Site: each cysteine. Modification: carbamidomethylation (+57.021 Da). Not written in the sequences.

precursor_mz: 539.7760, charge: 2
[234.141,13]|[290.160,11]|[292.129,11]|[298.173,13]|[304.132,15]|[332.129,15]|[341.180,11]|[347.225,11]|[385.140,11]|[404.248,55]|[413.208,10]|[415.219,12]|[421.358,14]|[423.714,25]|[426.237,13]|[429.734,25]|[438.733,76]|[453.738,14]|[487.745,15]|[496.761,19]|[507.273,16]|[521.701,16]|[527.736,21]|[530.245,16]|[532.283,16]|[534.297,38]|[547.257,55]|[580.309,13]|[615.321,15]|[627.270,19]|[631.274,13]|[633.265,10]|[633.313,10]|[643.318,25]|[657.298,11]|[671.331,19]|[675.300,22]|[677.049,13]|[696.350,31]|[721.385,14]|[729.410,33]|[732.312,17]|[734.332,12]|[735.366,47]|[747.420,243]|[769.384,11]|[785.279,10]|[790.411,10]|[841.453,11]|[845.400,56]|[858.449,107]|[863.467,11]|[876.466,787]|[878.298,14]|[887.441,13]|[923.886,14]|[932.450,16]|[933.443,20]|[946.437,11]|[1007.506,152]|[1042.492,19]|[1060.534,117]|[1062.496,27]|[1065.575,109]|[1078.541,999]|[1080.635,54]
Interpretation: AMEK(+86.04)EGLSK - highly likely
Modifications: hydroxyisobutyrylation on K4
Monoisotopic mass: 1077.5376 Da
Bonds covered: 7 of 8
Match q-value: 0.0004
Protein match: NADP-dependent malic enzyme (Me1, P06801)
Organism: Mus musculus
Observed mass: 1077.537 Da
Peptide ends: one end was not made by the enzyme
Fragment annotation: 234.141 y_2; 304.132 a_3; 332.129 b_3; 347.225 y_3; 404.248 y_4; 429.734 y_7-H2O(2+); 438.733 y_7(2+); 530.245 internal EK(+86.04)EG; 657.298 b_5-H2O; 675.300 b_5; 729.410 y_6-H2O; 732.312 b_6; 747.420 y_6; 845.400 b_7; 858.449 y_7-H2O; 876.466 y_7; 932.450 b_8; 1007.506 y_8; 1078.541 precursor

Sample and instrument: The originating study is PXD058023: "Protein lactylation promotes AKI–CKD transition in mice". The sample analysed here came from Mus musculus. Sample conditions: material: kidney. Protease for the digest: trypsin. MS instrument: timsTOF Pro. Charge deconvolution was applied to those fragments whose charge was readable.